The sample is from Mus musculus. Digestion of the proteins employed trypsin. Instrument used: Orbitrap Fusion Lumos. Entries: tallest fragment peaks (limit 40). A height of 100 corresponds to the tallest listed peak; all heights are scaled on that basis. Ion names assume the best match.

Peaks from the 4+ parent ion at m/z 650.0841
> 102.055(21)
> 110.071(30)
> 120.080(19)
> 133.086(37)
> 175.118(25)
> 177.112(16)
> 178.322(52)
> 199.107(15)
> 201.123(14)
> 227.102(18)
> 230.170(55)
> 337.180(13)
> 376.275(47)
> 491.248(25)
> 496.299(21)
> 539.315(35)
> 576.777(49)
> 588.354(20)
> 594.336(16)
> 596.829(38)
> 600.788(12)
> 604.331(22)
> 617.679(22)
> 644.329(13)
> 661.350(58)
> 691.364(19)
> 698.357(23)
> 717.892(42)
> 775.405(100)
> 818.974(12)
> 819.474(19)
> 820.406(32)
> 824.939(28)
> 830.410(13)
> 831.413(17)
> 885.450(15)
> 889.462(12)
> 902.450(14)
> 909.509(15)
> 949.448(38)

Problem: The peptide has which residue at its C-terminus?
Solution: Lysine, i.e. K.

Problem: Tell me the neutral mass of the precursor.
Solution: 2596.307 Da, from (m/z − 1.00728) × 4.

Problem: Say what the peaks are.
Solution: {"775.41": "y11++", "661.35": "y9++", "230.17": "intact tag", "376.28": "y1", "717.89": "y10++", "949.45": "b6", "596.83": "y8++", "539.32": "y7++", "820.41": "b5", "824.94": "y12++", "491.25": "b2", "604.33": "b3", "102.06": "immonium E", "588.35": "y3", "691.36": "b4", "885.45": "b6-CH4SO", "201.12": "int. LS", "889.46": "y13++"}

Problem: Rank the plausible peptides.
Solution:
#1 [TMT6plex]-M[Oxidation]NLSEEVDLEDYVARPDK[TMT6plex] (prob. 0.99)

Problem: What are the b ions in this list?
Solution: b2, b3, b4, b5 and b6.

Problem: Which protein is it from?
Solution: 26S proteasome regulatory subunit 6B (Psmc4, P54775), residues 352 to 369.

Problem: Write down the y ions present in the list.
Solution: y1, y3, y7, y8, y9, y10, y11, y12 and y13.